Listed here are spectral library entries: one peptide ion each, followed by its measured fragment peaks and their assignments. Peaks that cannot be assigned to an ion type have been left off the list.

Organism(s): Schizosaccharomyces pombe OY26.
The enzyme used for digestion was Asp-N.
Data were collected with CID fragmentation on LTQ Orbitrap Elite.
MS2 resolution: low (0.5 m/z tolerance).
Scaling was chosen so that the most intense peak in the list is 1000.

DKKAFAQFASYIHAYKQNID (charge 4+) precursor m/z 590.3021
* mz[629.7] = 199 (b11 2+)
* mz[632.8] = 720 (y10 2+)
* mz[685.9] = 232 (b12 2+)
* mz[704.9] = 255 (b18 3+)
* mz[705.8] = 404 (y18 3+)
* mz[711.9] = 722 (y12 2+)
* mz[780.4] = 237 (y6)
* mz[785.5] = 1000 (y13 2+)
* mz[851.4] = 269 (y7)
Posterior probability: 99%